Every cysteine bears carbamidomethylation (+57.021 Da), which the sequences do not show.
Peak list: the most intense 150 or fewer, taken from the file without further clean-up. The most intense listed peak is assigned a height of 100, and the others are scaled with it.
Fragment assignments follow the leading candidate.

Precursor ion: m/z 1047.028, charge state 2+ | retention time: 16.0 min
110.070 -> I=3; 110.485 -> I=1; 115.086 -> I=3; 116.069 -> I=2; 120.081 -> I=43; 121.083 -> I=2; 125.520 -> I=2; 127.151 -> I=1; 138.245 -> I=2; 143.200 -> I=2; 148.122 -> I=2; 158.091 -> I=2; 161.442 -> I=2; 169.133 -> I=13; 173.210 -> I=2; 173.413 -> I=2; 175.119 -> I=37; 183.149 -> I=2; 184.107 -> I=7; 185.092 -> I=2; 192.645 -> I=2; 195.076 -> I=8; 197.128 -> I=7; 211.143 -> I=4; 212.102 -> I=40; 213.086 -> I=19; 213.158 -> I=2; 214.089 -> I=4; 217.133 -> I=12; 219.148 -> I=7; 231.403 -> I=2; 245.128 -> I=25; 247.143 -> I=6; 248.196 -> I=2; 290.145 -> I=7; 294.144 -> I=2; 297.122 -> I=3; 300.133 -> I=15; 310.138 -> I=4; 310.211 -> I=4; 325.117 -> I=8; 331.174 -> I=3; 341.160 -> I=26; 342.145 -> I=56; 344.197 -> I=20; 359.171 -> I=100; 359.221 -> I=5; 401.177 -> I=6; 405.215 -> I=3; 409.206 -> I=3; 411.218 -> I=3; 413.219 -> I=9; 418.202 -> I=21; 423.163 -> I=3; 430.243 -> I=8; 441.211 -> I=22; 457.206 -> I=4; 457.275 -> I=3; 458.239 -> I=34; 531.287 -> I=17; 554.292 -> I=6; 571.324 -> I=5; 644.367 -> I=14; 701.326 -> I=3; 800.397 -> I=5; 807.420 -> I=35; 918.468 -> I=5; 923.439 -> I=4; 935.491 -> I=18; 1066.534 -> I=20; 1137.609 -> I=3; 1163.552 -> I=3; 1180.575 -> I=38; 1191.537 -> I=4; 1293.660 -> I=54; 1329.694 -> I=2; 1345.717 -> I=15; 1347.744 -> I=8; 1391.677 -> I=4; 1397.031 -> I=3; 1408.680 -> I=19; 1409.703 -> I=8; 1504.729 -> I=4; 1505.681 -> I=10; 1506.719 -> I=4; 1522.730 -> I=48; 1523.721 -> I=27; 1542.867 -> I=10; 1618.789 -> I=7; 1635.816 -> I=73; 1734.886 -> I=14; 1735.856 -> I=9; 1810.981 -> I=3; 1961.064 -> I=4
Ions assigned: 120.081 immonium F, 121.083 immonium F iso1, 158.091 y1-NH3, 175.119 y1, 184.107 a2, 195.076 b2-NH3, 212.102 b2, 213.158 internal-VI, 217.133 internal-PF-CO, 219.148 internal-FV-CO, 245.128 internal-PF, 247.143 internal-FV, 290.145 y2, 331.174 a3, 341.160 b3-H2O, 342.145 b3-NH3, 344.197 internal-PFV, 359.171 b3, 401.177 y3-NH3, 405.215 internal-QYL, 418.202 y3, 430.243 a4, 441.211 b4-NH3, 457.206 internal-NDLN, 458.239 b4, 531.287 y4, 554.292 b5-NH3, 571.324 b5, 644.367 y5, 800.397 b7, 918.468 y7-NH3, 935.491 y7, 1066.534 y8, 1163.552 y9-NH3, 1180.575 y9, 1293.660 y10, 1408.680 y11, 1504.729 y12-H2O, 1522.730 y12, 1523.721 y12 iso1, 1618.789 y13-NH3, 1635.816 y13, 1734.886 y14
Proposed peptide: NPFVINDLNMQYLIQDR (confident)
Molecular formula: C93H145N25O28S; Monoisotopic mass: 2092.0412 Da; Bonds covered: 14 of 16; Neutral mass: 2092.041 Da

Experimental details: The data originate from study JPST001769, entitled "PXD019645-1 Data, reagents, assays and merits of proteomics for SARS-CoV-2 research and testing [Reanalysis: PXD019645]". Proteolytic enzyme: trypsin. The spectra were recorded on Orbitrap Fusion Lumos.